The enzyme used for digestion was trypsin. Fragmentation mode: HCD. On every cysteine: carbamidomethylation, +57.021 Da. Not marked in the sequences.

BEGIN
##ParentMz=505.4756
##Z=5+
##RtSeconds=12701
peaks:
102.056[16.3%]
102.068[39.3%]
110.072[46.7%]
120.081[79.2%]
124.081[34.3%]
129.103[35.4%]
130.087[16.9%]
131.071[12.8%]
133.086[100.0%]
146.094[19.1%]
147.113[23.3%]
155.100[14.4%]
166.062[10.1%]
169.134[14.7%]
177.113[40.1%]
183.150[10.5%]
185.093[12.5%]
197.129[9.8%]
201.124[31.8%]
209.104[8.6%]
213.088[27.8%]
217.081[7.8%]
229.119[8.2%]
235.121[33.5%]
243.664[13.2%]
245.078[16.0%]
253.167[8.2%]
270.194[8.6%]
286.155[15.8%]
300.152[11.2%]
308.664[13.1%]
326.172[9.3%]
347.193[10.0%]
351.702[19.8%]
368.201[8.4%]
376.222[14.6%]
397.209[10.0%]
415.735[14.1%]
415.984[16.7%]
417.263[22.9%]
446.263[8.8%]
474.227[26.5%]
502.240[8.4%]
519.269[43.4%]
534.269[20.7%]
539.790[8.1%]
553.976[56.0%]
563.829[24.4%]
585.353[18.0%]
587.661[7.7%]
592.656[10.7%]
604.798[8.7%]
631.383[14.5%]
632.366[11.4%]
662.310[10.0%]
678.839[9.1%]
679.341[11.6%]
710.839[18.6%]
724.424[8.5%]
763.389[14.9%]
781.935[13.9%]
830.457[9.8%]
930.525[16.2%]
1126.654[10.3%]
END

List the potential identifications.
1. PHINGPFTPDLAHPVAEVGKVAEK | 99%

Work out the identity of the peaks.
102.056 Imm-E | 110.072 Imm-H | 120.081 Imm-F | 129.103 y1-H2O | 130.087 y1-NH3 | 147.113 y1 | 235.121 b2 | 300.152 b6-NH3^2 | 308.664 b6^2 | 326.172 internal-PDL | 347.193 y3 | 376.222 y11^3 | 397.209 internal-PDLA | 446.263 y4 | 502.240 b5-NH3 | 519.269 b5 | 534.269 internal-PDLAH | 553.976 y16^3 | 563.829 y11^2 | 587.661 y17^3 | 631.383 y6 | 632.366 y12^2 | 724.424 y14^2 | 763.389 b7 | 781.935 y15^2 | 830.457 y16^2 | 930.525 y9 | 1126.654 y11